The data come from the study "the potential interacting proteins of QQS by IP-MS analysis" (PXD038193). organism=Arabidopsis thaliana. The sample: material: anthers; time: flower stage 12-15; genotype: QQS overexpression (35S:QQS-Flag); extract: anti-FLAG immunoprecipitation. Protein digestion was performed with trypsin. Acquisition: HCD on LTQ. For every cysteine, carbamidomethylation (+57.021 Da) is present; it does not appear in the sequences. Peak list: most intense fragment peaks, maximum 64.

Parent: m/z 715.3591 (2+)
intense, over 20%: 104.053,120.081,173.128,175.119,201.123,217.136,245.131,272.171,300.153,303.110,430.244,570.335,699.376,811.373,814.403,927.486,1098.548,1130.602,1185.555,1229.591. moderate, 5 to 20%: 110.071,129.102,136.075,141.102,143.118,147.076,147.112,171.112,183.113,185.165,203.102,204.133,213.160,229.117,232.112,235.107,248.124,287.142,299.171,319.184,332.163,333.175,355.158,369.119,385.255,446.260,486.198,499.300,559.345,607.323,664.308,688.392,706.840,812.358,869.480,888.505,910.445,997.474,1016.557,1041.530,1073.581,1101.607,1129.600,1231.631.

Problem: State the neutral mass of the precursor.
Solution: Computed: 1428.704 Da. Method: (m/z − 1.00728) × 2.

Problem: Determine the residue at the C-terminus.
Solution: Arginine, R.

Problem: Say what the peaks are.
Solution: 175.119 (y1 +R); 272.171 (y2 +P); 385.255 (y3 +L); 499.300 (y4 +N); 570.335 (y5 +A); 699.376 (y6 +E); 814.403 (y7 +D); 927.486 (y8 +L); 1041.530 (y9 +N); 1098.548 (y10 +G); 1229.591 (y11 +M); 201.123 (b2 +SL); 332.163 (b3 +M); 183.113 (b2-H2O); 486.198 (b5-NH3); 173.128 (a2); 706.840 (precursor-NH3++); 217.136 (int(LM-CO)); 229.117 (int(LD)); 245.131 (int(LM)); 299.171 (int(ANL)); 303.110 (int(MGN)); 104.053 (Imm-M)

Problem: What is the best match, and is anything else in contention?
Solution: SLMGNLDEANLPR
How sure: firm, 99%
Alternatives: n/a